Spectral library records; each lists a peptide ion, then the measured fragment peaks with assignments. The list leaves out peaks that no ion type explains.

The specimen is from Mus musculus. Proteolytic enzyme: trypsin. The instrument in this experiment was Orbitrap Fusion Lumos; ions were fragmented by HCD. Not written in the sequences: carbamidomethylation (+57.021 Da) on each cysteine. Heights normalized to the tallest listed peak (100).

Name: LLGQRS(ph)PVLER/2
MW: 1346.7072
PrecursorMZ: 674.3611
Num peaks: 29
158.092 1 y1-NH3
175.119 13 y1
199.180 5 a2
227.176 2 b2
287.136 1 y2-NH3
304.162 4 y2
400.219 1 y3-NH3
417.247 6 y3
512.289 2 y9-H3PO4++
561.277 4 y9++
568.358 3 b5
595.355 1 y5-H2O
613.367 22 y5
617.822 2 y10++
625.373 100 precursor-H3PO4++
637.378 16 b6-H3PO4
665.356 4 precursor-H2O++
665.852 5 precursor-NH3++
682.389 4 y6-H3PO4
735.355 3 b6
762.358 1 y6-H2O
833.493 2 b8-H3PO4
903.479 2 a8
931.475 3 b8
1023.568 1 y9-H3PO4
1044.554 2 b9
1075.624 3 b10-H3PO4
1104.522 1 y9-NH3
1173.600 3 b10
Est. probability: 0.99

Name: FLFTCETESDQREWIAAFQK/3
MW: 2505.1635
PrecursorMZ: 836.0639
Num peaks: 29
159.091 11 immonium W
219.113 5 internal AF
221.129 13 internal FT-CO
233.165 100 a2
249.123 12 internal FT
257.160 13 y2-H2O
258.145 20 y2-NH3
261.160 50 b2
262.086 12 internal TC
275.172 9 y2
276.134 11 internal FQ
290.080 8 internal CE
408.235 5 b3
422.240 23 y3
493.282 9 y4
564.314 20 y5
638.845 17 y10++
677.406 6 y6
739.869 6 y12++
854.915 14 y14++
910.438 7 y15-H2O++
919.446 18 y15++
999.457 12 y16++
999.957 21 y16++ 13C
1041.479 6 y17-NH3++
1049.975 11 y17++
1123.511 16 y18++
1124.013 28 y18++ 13C
1276.679 13 y10
Est. probability: 0.99

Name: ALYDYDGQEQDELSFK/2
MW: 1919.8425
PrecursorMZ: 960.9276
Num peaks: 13
157.133 100 a2
185.128 57 b2
294.180 32 y2
381.213 59 y3
392.181 32 internal LYD
463.222 25 b4
494.298 30 y4
623.334 34 y5
738.371 39 y6
849.406 24 y7-NH3
995.477 35 y8
1180.548 69 y10
1295.570 31 y11
Est. probability: 0.99

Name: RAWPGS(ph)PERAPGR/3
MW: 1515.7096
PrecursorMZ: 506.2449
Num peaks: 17
175.118 4 y1
278.669 2 y5++
383.204 1 y4-NH3
391.717 18 y7++
400.228 2 y4
414.221 2 b3
426.221 2 y8-H3PO4++
473.585 100 precursor-H3PO4+++
503.264 4 y10-H3PO4++
510.260 2 b9-H3PO4++
539.302 2 y5-NH3
552.252 3 y10++
568.296 1 b5
596.309 1 y11-H3PO4++
622.822 2 b12-H3PO4++
631.825 3 y12-H3PO4++
637.320 9 b6-H3PO4
Est. probability: 0.99